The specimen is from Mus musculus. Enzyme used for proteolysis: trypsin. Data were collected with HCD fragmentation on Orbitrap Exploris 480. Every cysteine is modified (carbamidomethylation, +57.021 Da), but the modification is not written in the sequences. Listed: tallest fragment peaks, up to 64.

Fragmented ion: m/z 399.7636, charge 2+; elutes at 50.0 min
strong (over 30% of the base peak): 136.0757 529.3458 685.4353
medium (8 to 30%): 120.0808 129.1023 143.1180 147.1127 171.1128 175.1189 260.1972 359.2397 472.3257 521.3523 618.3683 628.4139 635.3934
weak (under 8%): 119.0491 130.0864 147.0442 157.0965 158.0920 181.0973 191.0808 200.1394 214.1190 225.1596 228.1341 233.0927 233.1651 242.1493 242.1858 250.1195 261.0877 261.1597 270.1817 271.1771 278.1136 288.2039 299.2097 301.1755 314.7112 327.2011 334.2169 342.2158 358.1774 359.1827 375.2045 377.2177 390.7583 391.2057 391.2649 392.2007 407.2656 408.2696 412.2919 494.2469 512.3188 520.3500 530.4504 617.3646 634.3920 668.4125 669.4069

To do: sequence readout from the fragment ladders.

Precursor m/z = 399.7636, charge = 2+, neutral mass = 797.513 Da.

y ladder from the C-terminus, baseline water + proton = 19.018:
y1 175.1189: +156.1011 = R
y2 288.2039: +113.0850 = L/I
y3 359.2397: +71.0358 = A
y4 472.3257: +113.0860 = L/I
y5 529.3458: +57.0201 = G
y6 628.4139: +99.0681 = V
y7 685.4353: +57.0214 = G
MH+ exceeds the last y ion by 113.08, corresponding to L/I

Start at 1.007 (a proton) and follow the b series from the N-terminus:
b2 171.1128: +170.1055 = a gap (could be A + V, or G + L/I, in either order)
b3 270.1817: +99.0689 = V
b4 327.2011: +57.0194 = G

LGVGLALR matches; calculated mass 797.512 Da. The steps do not tell L from I, so the letters chosen there are not shown by the ladders.

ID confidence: firm, 99%
Fragment annotation: y1 +R = 175.1189; y2 +L = 288.2039; y3 +A = 359.2397; y4 +L = 472.3257; y5 +G = 529.3458; y6 +V = 628.4139; y6²⁺ = 314.7112; y7 +G = 685.4353; b2 +LG = 171.1128; b3 +V = 270.1817; b4 +G = 327.2011; y1-NH3 = 158.0920; y2-NH3 = 271.1771; y3-NH3 = 342.2158; y5-NH3 = 512.3188; y7-NH3 = 668.4125; a2 = 143.1180; a3 = 242.1858; a4 = 299.2097; prec-H2O²⁺ = 390.7583; internal GV-CO = 129.1023; internal GV = 157.0965; internal GVG = 214.1190; internal GLA = 242.1493